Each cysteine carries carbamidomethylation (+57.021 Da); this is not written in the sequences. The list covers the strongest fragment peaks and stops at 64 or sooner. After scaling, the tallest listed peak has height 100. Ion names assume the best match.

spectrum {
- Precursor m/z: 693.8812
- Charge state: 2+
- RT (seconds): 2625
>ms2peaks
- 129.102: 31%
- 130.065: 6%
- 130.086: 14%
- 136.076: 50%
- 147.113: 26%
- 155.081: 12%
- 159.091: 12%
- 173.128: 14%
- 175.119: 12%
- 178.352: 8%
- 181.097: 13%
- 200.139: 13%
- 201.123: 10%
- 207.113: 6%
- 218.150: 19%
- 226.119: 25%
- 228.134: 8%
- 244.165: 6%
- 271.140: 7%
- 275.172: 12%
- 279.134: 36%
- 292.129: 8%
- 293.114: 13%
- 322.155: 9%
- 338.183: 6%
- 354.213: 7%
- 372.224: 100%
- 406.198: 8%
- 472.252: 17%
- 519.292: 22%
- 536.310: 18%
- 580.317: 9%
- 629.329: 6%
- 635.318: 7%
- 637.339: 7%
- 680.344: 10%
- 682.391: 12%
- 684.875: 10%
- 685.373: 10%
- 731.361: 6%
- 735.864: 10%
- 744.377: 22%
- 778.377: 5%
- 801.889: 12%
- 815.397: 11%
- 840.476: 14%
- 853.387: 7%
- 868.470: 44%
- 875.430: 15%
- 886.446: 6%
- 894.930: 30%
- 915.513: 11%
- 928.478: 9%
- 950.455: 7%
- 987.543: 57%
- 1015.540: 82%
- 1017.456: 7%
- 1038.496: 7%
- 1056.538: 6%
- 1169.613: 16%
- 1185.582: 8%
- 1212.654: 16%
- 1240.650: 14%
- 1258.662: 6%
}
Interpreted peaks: y1 at 147.11; y2 at 218.15; y3 at 275.17; y4 at 372.22; y5 at 519.29; y8 at 915.51; y9 2+ at 536.31; y11 2+ at 637.34; b2 at 201.12; b4 at 472.25; b6 at 682.39; b7 at 868.47; b8 at 1015.54; b10 at 1169.61; b11 at 1240.65; y1-H2O at 129.10; y1-NH3 at 130.09; y2-H2O at 200.14; y4-H2O at 354.21; a2 at 173.13; a7 at 840.48; a8 at 987.54; a11 at 1212.65; parent-H2O 2+ at 684.88; parent-NH3 2+ at 685.37; int PG at 155.08; int PGA at 226.12; immonium W at 159.09
Proposed peptides:
1. ISDRPLWFPGAK | very strong, 99%
Calculated mass: 1385.7456 Da | Matched intensity: 62% | Bond coverage: 10 of 11 | Termini: one end was not made by the enzyme | Stretches of unproven order: P5-L6

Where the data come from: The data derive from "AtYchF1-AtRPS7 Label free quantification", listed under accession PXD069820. Organism(s): Arabidopsis thaliana. Total protein from 11-day-old whole seedlings, chloroform-methanol precipitation, urea lysis, DTT/iodoacetamide, overnight tryptic digestion, C18 desalting; label-free LC-MS/MS on an Orbitrap Fusion Lumos. Proteolysis: trypsin. Fragmentation: HCD; instrument: Orbitrap Fusion Lumos.